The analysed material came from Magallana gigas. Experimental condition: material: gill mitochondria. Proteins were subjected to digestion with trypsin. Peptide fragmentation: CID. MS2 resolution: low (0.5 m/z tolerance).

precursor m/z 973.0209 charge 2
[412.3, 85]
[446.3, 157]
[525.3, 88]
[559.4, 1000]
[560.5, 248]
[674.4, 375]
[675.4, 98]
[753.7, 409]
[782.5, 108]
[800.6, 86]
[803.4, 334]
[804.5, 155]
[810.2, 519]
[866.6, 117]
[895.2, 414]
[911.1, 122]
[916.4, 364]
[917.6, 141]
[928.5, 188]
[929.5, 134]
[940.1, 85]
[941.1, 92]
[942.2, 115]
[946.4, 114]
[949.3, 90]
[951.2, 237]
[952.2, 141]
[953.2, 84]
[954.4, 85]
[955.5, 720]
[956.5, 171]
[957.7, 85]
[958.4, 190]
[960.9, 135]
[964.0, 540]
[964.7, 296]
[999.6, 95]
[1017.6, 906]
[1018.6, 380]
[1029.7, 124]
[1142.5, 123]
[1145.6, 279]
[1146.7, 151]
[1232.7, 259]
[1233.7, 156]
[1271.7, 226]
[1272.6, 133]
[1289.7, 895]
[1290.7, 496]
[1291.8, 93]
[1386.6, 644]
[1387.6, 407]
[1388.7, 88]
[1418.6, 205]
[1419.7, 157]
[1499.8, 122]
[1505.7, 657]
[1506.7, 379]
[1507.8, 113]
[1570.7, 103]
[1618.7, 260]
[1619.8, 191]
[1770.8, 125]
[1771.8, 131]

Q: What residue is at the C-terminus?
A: Arginine (R).

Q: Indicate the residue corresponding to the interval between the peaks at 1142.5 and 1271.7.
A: That is a gap of 129.2, so it matches glutamate (E) (residue mass 129.0).

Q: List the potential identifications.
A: GVGIISEGSKTIEDIAAER
Conf.: near certain

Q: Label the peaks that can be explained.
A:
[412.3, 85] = a5
[446.3, 157] = y4
[525.3, 88] = unassigned
[559.4, 1000] = y5
[560.5, 248] = y5 iso1
[674.4, 375] = y6
[675.4, 98] = y6 iso1
[753.7, 409] = y14^2+
[782.5, 108] = b9-H2O
[800.6, 86] = unassigned
[803.4, 334] = y7
[804.5, 155] = y7 iso1
[810.2, 519] = y15^2+
[866.6, 117] = y16^2+
[895.2, 414] = y17^2+
[911.1, 122] = unassigned
[916.4, 364] = y8
[917.6, 141] = y8 iso1
[928.5, 188] = b10
[929.5, 134] = b10 iso1
[940.1, 85] = unassigned
[941.1, 92] = unassigned
[942.2, 115] = unassigned
[946.4, 114] = unassigned
[949.3, 90] = unassigned
[951.2, 237] = unassigned
[952.2, 141] = unassigned
[953.2, 84] = unassigned
[954.4, 85] = unassigned
[955.5, 720] = unassigned
[956.5, 171] = unassigned
[957.7, 85] = unassigned
[958.4, 190] = unassigned
[960.9, 135] = unassigned
[964.0, 540] = p-H2O^2+
[964.7, 296] = unassigned
[999.6, 95] = unassigned
[1017.6, 906] = y9
[1018.6, 380] = y9 iso1
[1029.7, 124] = b11
[1142.5, 123] = b12
[1145.6, 279] = y10
[1146.7, 151] = y10 iso1
[1232.7, 259] = y11
[1233.7, 156] = y11 iso1
[1271.7, 226] = b13
[1272.6, 133] = b13 iso1
[1289.7, 895] = y12
[1290.7, 496] = y12 iso1
[1291.8, 93] = unassigned
[1386.6, 644] = b14
[1387.6, 407] = b14 iso1
[1388.7, 88] = unassigned
[1418.6, 205] = y13
[1419.7, 157] = y13 iso1
[1499.8, 122] = b15
[1505.7, 657] = y14
[1506.7, 379] = y14 iso1
[1507.8, 113] = unassigned
[1570.7, 103] = b16
[1618.7, 260] = y15
[1619.8, 191] = y15 iso1
[1770.8, 125] = b18
[1771.8, 131] = b18 iso1

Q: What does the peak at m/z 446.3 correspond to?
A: The peak at m/z 446.3 is the ion y4, which here means the last 4 residues (AAER), charge 1+.

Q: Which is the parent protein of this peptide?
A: Sodium/potassium-transporting ATPase subunit alpha (CGI_10005591, K1R0L4), residues 656 to 674.

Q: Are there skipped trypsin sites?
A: 1, located after K10.

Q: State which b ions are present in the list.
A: b10, b11, b12, b13, b14, b15, b16 and b18.